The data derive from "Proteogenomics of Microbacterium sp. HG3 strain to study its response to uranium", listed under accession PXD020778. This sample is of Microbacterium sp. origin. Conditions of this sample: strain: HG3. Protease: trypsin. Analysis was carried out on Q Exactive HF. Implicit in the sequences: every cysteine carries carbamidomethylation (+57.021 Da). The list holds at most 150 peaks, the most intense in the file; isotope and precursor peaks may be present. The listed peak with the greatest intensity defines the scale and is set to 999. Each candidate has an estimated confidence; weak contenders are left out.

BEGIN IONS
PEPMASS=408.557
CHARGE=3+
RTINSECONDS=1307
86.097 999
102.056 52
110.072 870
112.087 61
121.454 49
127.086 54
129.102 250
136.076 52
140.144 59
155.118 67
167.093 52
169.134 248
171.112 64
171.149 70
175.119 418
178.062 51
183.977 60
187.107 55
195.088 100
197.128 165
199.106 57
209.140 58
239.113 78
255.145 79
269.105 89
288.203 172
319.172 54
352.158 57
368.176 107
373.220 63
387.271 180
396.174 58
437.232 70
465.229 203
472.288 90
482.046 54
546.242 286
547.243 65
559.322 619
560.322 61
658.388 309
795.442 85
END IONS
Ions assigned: 175.12 = y1 | 373.22 = y3 | 472.29 = y4 | 559.32 = y5 | 658.39 = y6 | 795.44 = y7 | 199.11 = b2 | 255.15 = y2-NH3 | 171.11 = a2 | 169.13 = int PV-CO | 187.11 = int VS | 197.13 = int PV | 269.11 = int MH | 368.18 = int VMH | 465.23 = int PVMH | 110.07 = Imm-H | 112.09 = Imm-R-NH3 | 560.32 = y5 isotope
Best candidate: TPVMHVSVTPR, probability 99%
Chemical formula: C53H90N16O15S; Explained intensity: 54%; Backbone bonds with an ion: 7 of 10; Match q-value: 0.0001; Order not shown by the fragments: T1-P2, V3-M4, T9-P10